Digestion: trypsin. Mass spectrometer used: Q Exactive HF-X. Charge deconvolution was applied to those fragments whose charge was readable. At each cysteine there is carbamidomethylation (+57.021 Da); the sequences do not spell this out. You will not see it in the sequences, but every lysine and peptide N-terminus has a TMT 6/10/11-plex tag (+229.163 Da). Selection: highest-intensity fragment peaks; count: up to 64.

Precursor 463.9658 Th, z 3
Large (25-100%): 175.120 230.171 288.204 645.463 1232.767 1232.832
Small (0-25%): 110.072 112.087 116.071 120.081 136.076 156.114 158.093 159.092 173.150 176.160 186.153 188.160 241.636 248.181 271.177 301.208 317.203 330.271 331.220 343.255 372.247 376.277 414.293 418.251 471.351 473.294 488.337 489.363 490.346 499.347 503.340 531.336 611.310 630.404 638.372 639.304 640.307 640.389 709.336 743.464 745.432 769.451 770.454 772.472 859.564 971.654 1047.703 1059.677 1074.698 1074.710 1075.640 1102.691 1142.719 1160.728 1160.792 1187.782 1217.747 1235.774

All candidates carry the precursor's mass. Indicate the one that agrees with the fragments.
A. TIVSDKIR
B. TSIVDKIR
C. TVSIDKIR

B
Matched b and y fragment ions: 8 for A, 11 for B and 8 for C.

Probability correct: 0.99
Fragment annotation:
* 112.087 = Imm-R-NH3
* 158.093 = y(1)-NH3+
* 175.120 = y(1)+
* 230.171 = intact tag
* 271.177 = y(2)-NH3+
* 288.204 = y(2)+
* 331.220 = b(1)+
* 418.251 = b(2)+
* 503.340 = a(3)+
* 531.336 = b(3)+
* 630.404 = b(4)+
* 645.463 = y(3)+
* 743.464 = y(4)-NH3+
* 745.432 = b(5)+
* 859.564 = y(5)+
* 1059.677 = y(7)+
* 1074.698 = a(6)+
* 1102.691 = b(6)+